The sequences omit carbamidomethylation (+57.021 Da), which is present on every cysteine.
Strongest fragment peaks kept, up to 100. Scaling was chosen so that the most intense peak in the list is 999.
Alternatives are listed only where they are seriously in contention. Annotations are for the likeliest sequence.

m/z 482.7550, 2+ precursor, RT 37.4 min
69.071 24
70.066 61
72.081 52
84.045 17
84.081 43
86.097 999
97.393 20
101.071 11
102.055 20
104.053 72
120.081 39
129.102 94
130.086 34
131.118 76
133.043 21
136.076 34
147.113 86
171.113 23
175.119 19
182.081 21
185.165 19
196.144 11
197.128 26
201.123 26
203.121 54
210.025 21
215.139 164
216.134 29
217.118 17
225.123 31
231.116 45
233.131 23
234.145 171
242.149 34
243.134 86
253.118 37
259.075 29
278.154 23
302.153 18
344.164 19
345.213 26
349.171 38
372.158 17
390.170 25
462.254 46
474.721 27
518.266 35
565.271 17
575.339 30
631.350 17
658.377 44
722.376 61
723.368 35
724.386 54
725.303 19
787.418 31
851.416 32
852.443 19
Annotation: 147.113 [y1 +K] | 234.145 [y2 +S] | 349.171 [y3 +D] | 462.254 [y4 +L] | 575.339 [y5 +I] | 722.376 [y6 +M[Oxidation]] | 851.416 [y7 +E] | 243.134 [b2 +IE] | 390.170 [b3 +M[Oxidation]] | 129.102 [y1-H2O] | 130.086 [y1-NH3] | 216.134 [y2-H2O] | 217.118 [y2-NH3] | 658.377 [y6-CH4SO] | 787.418 [y7-CH4SO] | 225.123 [b2-H2O] | 372.158 [b3-H2O] | 215.139 [a2] | 84.045 [E-H2O immonium] | 84.081 [K-NH3 immonium] | 86.097 [L/I immonium] | 102.055 [E immonium] | 104.053 [M immonium]
Match: IEM[Oxidation]ILDSK (prob. 99%)
Formula: C41H73N9O15S; Theoretical neutral mass: 963.4947 Da; Mass error: +0.8 ppm; Matched intensity: 68%; Bond coverage: 7 of 7; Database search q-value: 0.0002; From protein: SH3 domain-binding glutamic acid-rich-like protein (PLOB_00000515, A0ABN8MND1); Protein positions: 24-31; Precursor neutral mass: 963.495 Da; Residues the ladder does not order: none

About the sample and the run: The analysed material came from Porites lobata. Coral host S9 fraction in 6 M urea, centrifuged to remove zooxanthellae; reduced, alkylated, trypsin-digested; nanoLC C18 (5-35% acetonitrile, 90 min) on Q Exactive, top-20 DDA, triplicate injections, QC every 5th injection. Enzyme: trypsin. Fragment spectra were generated by HCD and measured on Q Exactive.